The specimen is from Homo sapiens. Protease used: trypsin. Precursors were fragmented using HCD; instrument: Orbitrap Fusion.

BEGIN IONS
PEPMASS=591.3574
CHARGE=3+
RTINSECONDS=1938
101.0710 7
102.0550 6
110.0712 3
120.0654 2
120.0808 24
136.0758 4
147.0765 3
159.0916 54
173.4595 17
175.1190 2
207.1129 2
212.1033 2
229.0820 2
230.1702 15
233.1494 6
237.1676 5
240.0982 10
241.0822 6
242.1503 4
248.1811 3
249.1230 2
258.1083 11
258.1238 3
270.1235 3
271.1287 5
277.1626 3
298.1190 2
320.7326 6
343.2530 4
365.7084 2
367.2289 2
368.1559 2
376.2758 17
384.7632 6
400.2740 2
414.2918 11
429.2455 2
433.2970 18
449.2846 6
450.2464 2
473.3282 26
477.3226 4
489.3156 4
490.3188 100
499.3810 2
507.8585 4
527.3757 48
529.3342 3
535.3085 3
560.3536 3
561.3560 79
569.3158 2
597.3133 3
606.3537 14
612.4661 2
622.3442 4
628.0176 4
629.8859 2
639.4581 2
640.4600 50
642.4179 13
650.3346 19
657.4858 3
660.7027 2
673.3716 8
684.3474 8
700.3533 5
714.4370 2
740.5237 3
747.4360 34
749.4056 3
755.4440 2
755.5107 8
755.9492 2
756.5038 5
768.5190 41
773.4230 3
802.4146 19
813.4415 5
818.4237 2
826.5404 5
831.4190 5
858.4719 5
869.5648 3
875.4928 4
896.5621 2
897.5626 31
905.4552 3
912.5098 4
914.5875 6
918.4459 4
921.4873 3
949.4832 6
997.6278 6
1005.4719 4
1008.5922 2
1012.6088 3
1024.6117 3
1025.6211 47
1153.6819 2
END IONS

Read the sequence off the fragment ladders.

With a charge of 3+, the precursor at m/z 591.3574 amounts to 1771.050 Da as a neutral molecule.

Here is the y series, read from the C-terminus and starting from water plus a proton (19.018):
y1 376.2758: +357.2580 = K(+229.16)
y2 433.2970: +57.0212 = G
y3 490.3188: +57.0218 = G
y4 561.3560: +71.0372 = A
y5 747.4360: +186.0800 = W
y6 875.4928: +128.0568 = Q
The whole peptide (MH+) lies 896.56 above the last y ion, matching a stretch of undetermined residues

b series read N-terminus first; origin at a proton (1.007):
b1 343.2530: +342.2457 = L/I with the terminal +229.16
b2 414.2918: +71.0388 = A
b3 527.3757: +113.0839 = L/I
b4 640.4600: +113.0843 = L/I
b5 768.5190: +128.0590 = Q
b6 897.5626: +129.0436 = E
b7 1025.6211: +128.0585 = Q

Matched to (+229.16)-LALLQEQWAGGK(+229.16), 1771.040 Da calc. Note that the steps do not separate L from I.

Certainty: secure, 99%
Marked peaks: {"y3": 490.3188, "y4": 561.3560, "W immonium": 159.0916, "b4": 640.4600, "b3": 527.3757, "b7": 1025.6211, "b5": 768.5190, "y5": 747.4360, "b6": 897.5626, "y2": 433.2970, "y1": 376.2758, "cleaved tag": 230.1702, "b2": 414.2918, "internal QE": 258.1083, "internal QE-H2O": 240.0982, "Q immonium": 101.0710, "E immonium": 102.0550, "a7": 997.6278, "y6-NH3": 858.4719, "b1": 343.2530, "y6": 875.4928, "internal LQ": 242.1503, "a5": 740.5237, "a6": 869.5648, "internal WA": 258.1238, "a3": 499.3810, "y5-NH3++": 365.7084, "b7-NH3": 1008.5922, "a4": 612.4661}